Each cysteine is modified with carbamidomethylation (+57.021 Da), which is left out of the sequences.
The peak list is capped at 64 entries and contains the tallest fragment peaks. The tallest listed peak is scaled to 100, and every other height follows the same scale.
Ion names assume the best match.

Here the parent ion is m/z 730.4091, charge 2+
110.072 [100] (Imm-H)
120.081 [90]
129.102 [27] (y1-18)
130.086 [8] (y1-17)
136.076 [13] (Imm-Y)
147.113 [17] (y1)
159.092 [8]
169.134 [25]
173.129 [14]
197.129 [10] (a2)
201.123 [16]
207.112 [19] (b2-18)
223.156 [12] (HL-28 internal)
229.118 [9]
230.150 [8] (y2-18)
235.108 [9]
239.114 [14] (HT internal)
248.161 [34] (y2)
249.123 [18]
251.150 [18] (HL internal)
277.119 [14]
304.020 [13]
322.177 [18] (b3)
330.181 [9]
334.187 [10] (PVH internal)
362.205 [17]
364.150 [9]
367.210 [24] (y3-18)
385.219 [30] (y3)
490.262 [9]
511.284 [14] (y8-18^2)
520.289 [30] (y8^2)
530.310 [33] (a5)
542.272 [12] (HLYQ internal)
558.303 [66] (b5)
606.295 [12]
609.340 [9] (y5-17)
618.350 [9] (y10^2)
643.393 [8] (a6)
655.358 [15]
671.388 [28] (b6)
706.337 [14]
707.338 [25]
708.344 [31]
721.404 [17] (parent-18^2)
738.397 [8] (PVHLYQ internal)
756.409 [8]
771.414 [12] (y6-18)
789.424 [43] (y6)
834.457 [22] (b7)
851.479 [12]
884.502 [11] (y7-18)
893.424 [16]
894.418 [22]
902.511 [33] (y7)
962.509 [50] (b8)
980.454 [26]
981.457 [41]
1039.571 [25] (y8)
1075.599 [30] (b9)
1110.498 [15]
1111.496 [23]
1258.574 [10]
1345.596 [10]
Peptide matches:
- [Gln->pyro-Glu]-QLPVHLYQIHTK (secure)
PTMs: cyclisation to pyroglutamate on the N-terminus; Formula: C69H106N18O17; Monoisotopic mass: 1458.7983 Da; Precursor error: +3.6 ppm; Share of listed intensity explained: 60%; Protein: Proline--tRNA ligase (proS, A0AAI8MNU5); Location: 127-138; Protein's organism: Helicobacter cinaedi; Neutral mass: 1458.804 Da; Stretches of unproven order: Q1-L2

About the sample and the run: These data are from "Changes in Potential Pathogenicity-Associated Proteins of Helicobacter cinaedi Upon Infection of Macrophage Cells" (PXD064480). The sample under study is from Helicobacter cinaedi CCUG 18818 = ATCC BAA-847. The sample: strain: ATCC BAA-847. Enzyme: trypsin. Recorded on Q Exactive HF.